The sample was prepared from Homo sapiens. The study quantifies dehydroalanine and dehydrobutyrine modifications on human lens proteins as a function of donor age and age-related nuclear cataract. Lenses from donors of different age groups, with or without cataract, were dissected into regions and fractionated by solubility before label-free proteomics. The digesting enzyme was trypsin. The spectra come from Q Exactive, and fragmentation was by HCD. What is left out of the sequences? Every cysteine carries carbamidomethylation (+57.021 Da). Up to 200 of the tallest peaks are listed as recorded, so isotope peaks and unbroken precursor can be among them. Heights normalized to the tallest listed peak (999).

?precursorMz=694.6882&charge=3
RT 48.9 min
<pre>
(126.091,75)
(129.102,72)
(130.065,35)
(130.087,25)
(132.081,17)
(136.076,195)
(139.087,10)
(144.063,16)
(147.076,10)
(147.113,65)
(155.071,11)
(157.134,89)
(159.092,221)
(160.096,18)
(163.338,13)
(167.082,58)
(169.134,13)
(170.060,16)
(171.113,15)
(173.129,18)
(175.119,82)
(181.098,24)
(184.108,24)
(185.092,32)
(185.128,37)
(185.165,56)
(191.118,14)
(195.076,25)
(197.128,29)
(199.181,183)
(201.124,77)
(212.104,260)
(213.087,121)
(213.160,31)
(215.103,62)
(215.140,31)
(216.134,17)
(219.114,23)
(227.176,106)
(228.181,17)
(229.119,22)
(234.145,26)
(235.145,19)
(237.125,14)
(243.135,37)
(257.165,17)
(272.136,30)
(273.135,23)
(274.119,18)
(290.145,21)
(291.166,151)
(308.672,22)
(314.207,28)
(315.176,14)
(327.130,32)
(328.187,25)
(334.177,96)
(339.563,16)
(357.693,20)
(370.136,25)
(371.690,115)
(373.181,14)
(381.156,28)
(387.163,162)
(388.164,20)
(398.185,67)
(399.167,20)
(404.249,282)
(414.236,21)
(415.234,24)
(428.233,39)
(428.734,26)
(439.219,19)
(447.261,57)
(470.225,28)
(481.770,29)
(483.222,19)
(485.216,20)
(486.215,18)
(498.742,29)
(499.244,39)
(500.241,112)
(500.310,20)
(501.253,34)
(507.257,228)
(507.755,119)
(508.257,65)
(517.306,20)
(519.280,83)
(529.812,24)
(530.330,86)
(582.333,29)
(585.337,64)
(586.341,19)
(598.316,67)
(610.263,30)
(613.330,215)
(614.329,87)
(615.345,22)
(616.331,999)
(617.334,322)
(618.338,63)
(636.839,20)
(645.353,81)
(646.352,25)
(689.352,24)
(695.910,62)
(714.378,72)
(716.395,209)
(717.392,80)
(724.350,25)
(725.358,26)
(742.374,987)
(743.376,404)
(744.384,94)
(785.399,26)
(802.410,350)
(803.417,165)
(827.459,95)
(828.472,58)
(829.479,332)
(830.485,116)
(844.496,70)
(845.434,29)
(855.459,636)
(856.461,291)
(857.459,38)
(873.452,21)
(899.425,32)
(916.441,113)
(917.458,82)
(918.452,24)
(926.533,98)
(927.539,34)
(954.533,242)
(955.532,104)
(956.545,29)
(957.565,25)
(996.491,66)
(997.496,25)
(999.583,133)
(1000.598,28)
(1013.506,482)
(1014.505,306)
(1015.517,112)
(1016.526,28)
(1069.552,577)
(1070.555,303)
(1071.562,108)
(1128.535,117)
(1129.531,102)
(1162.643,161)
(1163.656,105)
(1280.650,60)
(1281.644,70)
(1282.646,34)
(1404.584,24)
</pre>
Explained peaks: y1-H2O+ 129.102; y1-NH3+ 130.087; y1+ 147.113; W immonium 159.092; W immonium M+1 160.096; int LG 171.113; int PN-CO 184.108; int DP-CO 185.092; int LV-CO 185.165; int LI-CO 199.181; int DL-CO 201.124; int PN 212.104; int DP 213.087; int LV 213.160; int VD 215.103; int IE-CO 215.140; y2-H2O+ 216.134; int LI 227.176; int LI M+1 228.181; int DL 229.119; y2+ 234.145; int IE 243.135; b2+ 272.136; y3+ 291.166; y6++ 308.672; int DPN 327.130; int LVD 328.187; b3-NH3+ 370.136; b6++ 371.690; b3+ 387.163; b3+ M+1 388.164; int PNW 398.185; int WPD 399.167; y4+ 404.249; b7++ 428.233; b7++ M+1 428.734; int PDLGS 470.225; b4-NH3+ 483.222; y9-NH3++ 498.742; b4+ 500.241; y9++ 507.257; y9++ M+1 507.755; y9++ M+2 508.257; y5+ 519.280; a5+ 585.337; a5+ M+1 586.341; y6-H2O+ 598.316; int PNWPD 610.263; b5+ 613.330; b5+ M+1 614.329; y6+ 616.331; y6+ M+1 617.334; y6+ M+2 618.338; a6+ 714.378; b6+ 742.374; b6+ M+1 743.376; b6+ M+2 744.384; y7+ 802.410; y7+ M+1 803.417; a7+ 827.459; b7+ 855.459; b7+ M+1 856.461; b7+ M+2 857.459; y8-NH3+ 899.425; a8+ 926.533; a8+ M+1 927.539; b8+ 954.533; b8+ M+1 955.532; y9-NH3+ 996.491; y9-NH3+ M+1 997.496; y9+ 1013.506; y9+ M+1 1014.505; y9+ M+2 1015.517; y9+ M+3 1016.526; b9+ 1069.552; b9+ M+1 1070.555; b9+ M+2 1071.562; y10+ 1128.535; y10+ M+1 1129.531; b11+ 1280.650; b11+ M+1 1281.644; b11+ M+2 1282.646
First choice: DRDLIELVDPNWPDLGSK
Est. probability: 99%
Formula: C92H144N24O31
Precursor error: -0.1 ppm
Intensity explained: 76%
Bond coverage: 15 of 17
Protein: Lactase-like protein (LCTL, Q6UWM7)
Protein positions: 365-382
Protein's organism: Homo sapiens
Cleavage: one end was not made by the enzyme
Order not shown by the fragments: D1-R2, P10-N11